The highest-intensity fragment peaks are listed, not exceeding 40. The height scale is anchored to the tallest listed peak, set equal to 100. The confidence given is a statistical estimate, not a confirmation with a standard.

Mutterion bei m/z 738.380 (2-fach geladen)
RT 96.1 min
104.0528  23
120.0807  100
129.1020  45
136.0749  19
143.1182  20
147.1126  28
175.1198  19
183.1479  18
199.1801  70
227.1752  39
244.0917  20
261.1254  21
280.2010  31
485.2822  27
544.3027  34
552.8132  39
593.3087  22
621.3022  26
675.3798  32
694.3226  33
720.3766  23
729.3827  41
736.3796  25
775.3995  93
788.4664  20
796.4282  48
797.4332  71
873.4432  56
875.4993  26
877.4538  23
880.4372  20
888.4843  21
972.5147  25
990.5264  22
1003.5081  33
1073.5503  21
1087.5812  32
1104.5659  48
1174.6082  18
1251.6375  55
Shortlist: {"[Gln->pyro-Glu]-QLFNDSLNTTLAR": "almost certain, 99%"}
Modified residues: cyclisation to pyroglutamate on the N-terminus; Elemental formula: C64H102N18O22; Explained intensity: 28%; Bond coverage: 7 of 12; Measured neutral mass: 1474.745 Da; Order not shown by the fragments: Q1-L2, N8-A12
Marked peaks:
| m/z | ion |
|---|---|
| 120.08 | F immonium |
| 175.12 | y1 |
| 675.38 | y6 |
| 729.38 | prec-H2O²⁺ |
| 788.47 | y7 |
| 875.50 | y8 |
| 972.51 | y9-H2O |
| 990.53 | y9 |
| 1104.57 | y10 |
| 1251.64 | y11 |

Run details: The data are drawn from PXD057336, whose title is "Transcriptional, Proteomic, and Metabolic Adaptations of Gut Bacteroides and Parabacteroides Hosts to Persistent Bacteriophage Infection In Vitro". Digestion protease: trypsin. The spectra come from Orbitrap Exploris 480, and fragmentation was by HCD.